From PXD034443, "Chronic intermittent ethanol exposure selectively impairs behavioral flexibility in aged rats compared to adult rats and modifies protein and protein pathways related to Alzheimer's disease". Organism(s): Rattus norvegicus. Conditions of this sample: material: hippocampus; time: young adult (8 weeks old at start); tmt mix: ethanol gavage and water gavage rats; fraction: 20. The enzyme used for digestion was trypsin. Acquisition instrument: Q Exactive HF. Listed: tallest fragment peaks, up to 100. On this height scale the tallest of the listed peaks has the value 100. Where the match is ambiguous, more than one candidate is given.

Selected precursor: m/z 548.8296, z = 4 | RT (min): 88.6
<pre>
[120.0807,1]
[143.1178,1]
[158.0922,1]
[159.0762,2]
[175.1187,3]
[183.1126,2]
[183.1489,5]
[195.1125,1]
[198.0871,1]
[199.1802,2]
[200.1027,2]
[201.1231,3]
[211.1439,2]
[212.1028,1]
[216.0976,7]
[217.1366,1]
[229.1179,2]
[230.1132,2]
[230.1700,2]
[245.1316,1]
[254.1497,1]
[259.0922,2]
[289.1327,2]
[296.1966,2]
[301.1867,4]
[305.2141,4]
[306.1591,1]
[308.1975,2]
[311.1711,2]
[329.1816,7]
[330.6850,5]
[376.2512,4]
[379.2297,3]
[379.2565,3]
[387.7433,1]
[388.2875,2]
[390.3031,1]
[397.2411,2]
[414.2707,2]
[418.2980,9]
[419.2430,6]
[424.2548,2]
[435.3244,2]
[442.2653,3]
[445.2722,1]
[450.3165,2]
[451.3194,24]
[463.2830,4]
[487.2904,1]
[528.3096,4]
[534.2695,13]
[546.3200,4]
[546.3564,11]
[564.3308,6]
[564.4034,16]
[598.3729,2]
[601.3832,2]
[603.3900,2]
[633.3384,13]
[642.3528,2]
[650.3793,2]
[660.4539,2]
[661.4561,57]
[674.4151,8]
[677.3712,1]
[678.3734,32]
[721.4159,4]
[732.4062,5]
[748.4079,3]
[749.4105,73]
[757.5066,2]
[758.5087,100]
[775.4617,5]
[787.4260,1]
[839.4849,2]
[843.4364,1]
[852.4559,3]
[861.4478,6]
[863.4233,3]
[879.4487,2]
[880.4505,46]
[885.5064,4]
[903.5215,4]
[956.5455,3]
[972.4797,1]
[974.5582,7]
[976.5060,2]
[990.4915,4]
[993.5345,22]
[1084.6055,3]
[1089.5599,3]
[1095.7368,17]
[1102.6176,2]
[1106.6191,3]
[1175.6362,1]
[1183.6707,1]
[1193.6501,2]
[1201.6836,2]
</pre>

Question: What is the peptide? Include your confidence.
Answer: [TMTpro]-ASTNAMLISAGLPPLK[TMTpro], very high

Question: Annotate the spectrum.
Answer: 758.5087 y(4) | 749.4105 b(5) | 661.4561 y(3) | 880.4505 b(6) | 678.3734 b(4) | 451.3194 y(1) | 993.5345 b(7) | 564.4034 y(2) | 329.1816 int(ISAG) | 216.0976 int(TN) | 564.3308 b(3) | 183.1489 int(LP-CO) | 376.2512 b(1) | 721.4159 a(5) | 463.2830 b(2) | 546.3200 b(3)-H2O | 305.2141 intact tag | 863.4233 b(6)-NH3 | 201.1231 int(IS) | 1106.6191 b(8) | 852.4559 a(6) | 976.5060 b(7)-NH3 | 211.1439 int(LP) | 183.1126 int(IS-H2O) | 159.0762 int(SA) | 308.1975 int(LPP) | 650.3793 a(4) | 1193.6501 b(9) | 217.1366 int(ML-CO) | 445.2722 b(2)-H2O | 195.1125 int(PP) | 198.0871 int(TN-H2O) | 245.1316 int(ML) | 1175.6362 b(9)-H2O

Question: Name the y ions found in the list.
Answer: y1, y2, y3 and y4.